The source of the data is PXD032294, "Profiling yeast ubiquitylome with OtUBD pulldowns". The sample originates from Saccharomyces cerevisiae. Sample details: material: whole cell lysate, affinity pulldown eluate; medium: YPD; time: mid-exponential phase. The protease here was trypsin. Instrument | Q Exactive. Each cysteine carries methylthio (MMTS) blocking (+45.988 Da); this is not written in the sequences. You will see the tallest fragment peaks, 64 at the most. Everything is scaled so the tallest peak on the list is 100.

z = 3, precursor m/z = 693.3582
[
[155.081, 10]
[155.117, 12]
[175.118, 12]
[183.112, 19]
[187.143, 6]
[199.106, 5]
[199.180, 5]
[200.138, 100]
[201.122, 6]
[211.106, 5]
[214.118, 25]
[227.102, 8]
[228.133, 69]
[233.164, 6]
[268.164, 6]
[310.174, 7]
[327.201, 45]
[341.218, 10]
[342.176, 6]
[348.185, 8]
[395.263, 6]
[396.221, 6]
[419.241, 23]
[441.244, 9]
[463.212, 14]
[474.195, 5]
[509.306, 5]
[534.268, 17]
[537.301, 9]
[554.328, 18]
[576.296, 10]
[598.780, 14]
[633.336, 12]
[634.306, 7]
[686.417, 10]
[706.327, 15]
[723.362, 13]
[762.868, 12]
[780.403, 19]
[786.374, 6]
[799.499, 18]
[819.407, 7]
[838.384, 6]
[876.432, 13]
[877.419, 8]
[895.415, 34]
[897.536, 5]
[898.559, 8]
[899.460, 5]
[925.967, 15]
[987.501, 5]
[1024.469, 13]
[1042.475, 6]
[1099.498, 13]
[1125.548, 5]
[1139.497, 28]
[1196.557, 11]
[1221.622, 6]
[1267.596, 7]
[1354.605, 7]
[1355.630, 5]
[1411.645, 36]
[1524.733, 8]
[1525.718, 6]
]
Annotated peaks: y1 at 175.118; a2 at 200.138; b2-NH3 at 211.106; internal VN at 214.118; b2 at 228.133; b3-NH3 at 310.174; b3 at 327.201; internal NLI at 341.218; y3 at 419.241; b4 at 441.244; y4 at 534.268; b5-NH3 at 537.301; b5 at 554.328; y5 at 633.336; y10^2+ at 634.306; y12^2+ at 706.327; b13^2+ at 723.362; y13^2+ at 762.868; y6 at 780.403; y14^2+ at 819.407; y15^2+ at 876.432; y7-H2O at 877.419; y16^2+ at 925.967; y8 at 1024.469; y9 at 1139.497; y10 at 1267.596; y12 at 1411.645; y13 at 1524.733
Shortlist: {"NLVNLIGSKDEDFVDLMR": 0.99}
Mods: none | Molecular formula: C90H148N24O30S | Theoretical neutral mass: 2077.0514 Da | Cleavages seen: 13 of 17 | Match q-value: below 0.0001 | Protein: Citrate synthase, peroxisomal (CIT2, P08679) | Position in protein: 231-248 | Observed mass: 2077.053 Da